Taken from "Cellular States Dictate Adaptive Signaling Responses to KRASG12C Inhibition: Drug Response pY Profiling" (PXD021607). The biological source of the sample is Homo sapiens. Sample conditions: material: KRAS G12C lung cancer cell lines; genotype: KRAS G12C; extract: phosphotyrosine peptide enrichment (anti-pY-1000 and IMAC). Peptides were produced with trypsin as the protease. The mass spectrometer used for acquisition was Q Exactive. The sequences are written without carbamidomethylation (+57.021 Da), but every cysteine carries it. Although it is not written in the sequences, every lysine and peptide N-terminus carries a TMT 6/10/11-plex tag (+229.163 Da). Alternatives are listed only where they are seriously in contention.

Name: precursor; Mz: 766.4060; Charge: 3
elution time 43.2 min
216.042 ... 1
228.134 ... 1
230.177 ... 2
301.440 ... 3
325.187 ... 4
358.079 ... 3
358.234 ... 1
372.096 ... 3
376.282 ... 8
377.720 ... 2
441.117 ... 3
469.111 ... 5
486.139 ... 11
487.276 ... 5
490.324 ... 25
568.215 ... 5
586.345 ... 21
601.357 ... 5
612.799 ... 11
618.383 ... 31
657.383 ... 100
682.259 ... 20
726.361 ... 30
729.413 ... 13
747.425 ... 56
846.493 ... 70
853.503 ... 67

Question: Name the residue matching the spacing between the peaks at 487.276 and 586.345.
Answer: Here the gap is 99.069, a match for valine (V) with its residue mass of 99.068.

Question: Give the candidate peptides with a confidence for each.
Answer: QEVAPVQY(+79.97)NIVEQNK (confidence 99%)

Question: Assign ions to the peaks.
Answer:
  216.042 imm. Y(ph)
  228.134 int VQ
  358.234 b1
  372.096 int QY(+79.97)
  376.282 y1
  487.276 b2
  490.324 y2
  586.345 b3
  601.357 y3-NH3
  618.383 y3
  657.383 b4
  729.413 y4-H2O
  747.425 y4
  846.493 y5
  853.503 b6

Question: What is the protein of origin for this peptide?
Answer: Roundabout homolog 1 (ROBO1, Q9Y6N7), residues 1107 to 1121.